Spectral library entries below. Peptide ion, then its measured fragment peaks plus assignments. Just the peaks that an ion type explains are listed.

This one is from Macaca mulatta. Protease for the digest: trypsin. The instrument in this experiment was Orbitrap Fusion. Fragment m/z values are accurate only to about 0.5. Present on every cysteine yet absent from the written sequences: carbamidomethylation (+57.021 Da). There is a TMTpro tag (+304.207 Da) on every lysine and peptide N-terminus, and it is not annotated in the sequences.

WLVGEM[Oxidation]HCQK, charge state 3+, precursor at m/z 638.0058
438.7	336 "y4^2"
451.3	411 "y1"
512.2	637 "y5^2"
562.4	198 "y2-NH3"
579.4	583 "y2"
580.3	98 "y2 M+1"
587.3	310 "b7^2"
605.3	299 "y7^2"
667.3	573 "b8^2"
703.6	356 "b3"
711.4	211 "y9^2"
731.4	263 "b9^2"
739.4	785 "y3"
740.4	312 "y3 M+1"
876.4	999 "y4"
889.6	788 "b5"
890.5	257 "b5 M+1"
1036.5	318 "b6"
1037.5	130 "b6 M+1"
Confidence in the match: very strong, 99%

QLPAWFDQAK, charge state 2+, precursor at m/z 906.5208
433.2	619 "b1"
451.3	303 "y1"
518.4	153 "a2"
522.4	165 "y2"
546.3	790 "b2"
547.3	168 "b2 M+1"
633.3	287 "y3-NH3"
650.4	570 "y3"
651.3	256 "y3 M+1"
714.4	257 "b4"
765.4	331 "y4"
897.9	365 "prec-H2O^2"
912.6	198 "y5"
913.5	106 "y5 M+1"
1047.6	128 "b6"
1098.5	204 "y6"
1162.6	666 "b7"
1163.6	416 "b7 M+1"
1266.7	999 "y8"
1361.8	155 "b9 or y9-H2O"
1362.7	246 "y9-NH3"
1379.7	223 "y9"
Confidence in the match: very strong, 99%